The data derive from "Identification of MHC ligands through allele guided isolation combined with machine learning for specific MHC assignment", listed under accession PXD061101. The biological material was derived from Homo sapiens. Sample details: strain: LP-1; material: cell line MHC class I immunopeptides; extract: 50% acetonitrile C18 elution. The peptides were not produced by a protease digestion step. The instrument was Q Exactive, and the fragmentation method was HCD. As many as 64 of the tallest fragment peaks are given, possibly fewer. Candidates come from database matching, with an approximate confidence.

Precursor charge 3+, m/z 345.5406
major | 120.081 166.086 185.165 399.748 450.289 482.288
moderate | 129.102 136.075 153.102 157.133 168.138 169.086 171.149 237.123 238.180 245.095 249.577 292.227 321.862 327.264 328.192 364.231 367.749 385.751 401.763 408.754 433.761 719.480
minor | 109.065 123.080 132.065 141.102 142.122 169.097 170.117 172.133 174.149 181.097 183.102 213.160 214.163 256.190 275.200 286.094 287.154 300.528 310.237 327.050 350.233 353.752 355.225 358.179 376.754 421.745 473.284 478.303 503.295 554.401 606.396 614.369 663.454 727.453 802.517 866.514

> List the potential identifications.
{"APM[Oxidation]IKKIAF": "99%"}

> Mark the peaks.
y1 (166.086) | y2 (237.123) | y4 (478.303) | y5 (606.396) | y6 (719.480) | y7 (866.514) | y7^2+ (433.761) | y8^2+ (482.288) | y8^3+ (321.862) | b2 (169.097) | b7^2+ (399.748) | y7-CH4SO (802.517) | y7-CH4SO^2+ (401.763) | y8-CH4SO^2+ (450.289) | a2 (141.102) | internal PM[Oxidation]I (358.179) | internal PM[Oxidation]IKK (614.369) | internal PM[Oxidation]IKKI (727.453) | immonium F (120.081)